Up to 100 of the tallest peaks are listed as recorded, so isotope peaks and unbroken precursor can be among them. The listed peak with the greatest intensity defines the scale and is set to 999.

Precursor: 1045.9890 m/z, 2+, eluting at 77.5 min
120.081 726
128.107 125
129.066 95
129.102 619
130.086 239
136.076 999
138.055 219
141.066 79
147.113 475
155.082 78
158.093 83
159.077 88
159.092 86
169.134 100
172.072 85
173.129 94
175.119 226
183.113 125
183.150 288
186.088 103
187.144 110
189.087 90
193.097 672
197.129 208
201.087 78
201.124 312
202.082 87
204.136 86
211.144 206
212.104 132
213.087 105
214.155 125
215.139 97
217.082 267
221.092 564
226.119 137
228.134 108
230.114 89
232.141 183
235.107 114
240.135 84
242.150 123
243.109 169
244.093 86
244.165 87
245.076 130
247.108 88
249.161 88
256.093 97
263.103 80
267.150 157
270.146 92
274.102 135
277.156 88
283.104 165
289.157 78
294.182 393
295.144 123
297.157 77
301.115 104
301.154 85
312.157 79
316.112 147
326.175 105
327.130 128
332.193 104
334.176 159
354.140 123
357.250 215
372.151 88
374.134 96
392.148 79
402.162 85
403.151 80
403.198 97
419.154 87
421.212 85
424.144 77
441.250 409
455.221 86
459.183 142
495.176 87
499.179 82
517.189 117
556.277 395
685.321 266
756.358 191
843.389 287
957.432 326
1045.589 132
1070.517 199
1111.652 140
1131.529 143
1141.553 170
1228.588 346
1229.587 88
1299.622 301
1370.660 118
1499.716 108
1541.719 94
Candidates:
1. GYISEGNAASALNSAEDFFK (firm, 99%)
Elemental formula: C92H135N23O33
Share of listed intensity explained: 69%
Cleavages seen: 17 of 19
Protein's organism: Treponema denticola
Residues whose order the peaks leave open: G1-Y2, G6-N7
Peak identities:
120.081 imm. F
129.102 y_1-H2O
130.086 y_1-NH3
136.076 imm. Y
141.066 internal AS-H2O
147.113 y_1
158.093 internal NA-CO
159.077 internal AS
172.072 internal GN
173.129 internal IS-CO
183.113 internal IS-H2O
186.088 internal NA
189.087 internal SE-CO
193.097 a_2
201.087 internal AE
201.124 internal IS
202.082 internal NS
212.104 internal AAS-H2O
217.082 internal SE
221.092 b_2
228.134 internal LN
230.114 internal AAS
235.107 internal DF-CO
243.109 internal GNA
245.076 internal ED
256.093 internal SEG-H2O
263.103 internal DF
267.150 internal FF-CO
274.102 internal SEG
277.156 y_2-NH3
283.104 internal EGN-H2O
294.182 y_2
295.144 internal FF
301.115 internal EGN
316.112 internal AED
334.176 b_3
372.151 internal EGNA
374.134 internal EDF-H2O
392.148 internal EDF
402.162 internal NSAE
403.198 b_4-H2O
421.212 b_4
441.250 y_3
556.277 y_4
685.321 y_5
756.358 y_6
843.389 y_7
957.432 y_8
1070.517 y_9
1141.553 y_10
1228.588 y_11
1229.587 y_11 M+1
1299.622 y_12
1370.660 y_13
1541.719 y_15

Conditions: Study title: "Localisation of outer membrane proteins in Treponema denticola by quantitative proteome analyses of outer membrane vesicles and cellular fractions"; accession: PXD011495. The origin of the sample is Treponema denticola ATCC 35405. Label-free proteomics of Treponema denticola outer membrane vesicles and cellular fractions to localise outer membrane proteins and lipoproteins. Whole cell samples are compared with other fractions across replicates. The peptides come from proteins digested with trypsin. These are HCD spectra acquired on Q Exactive.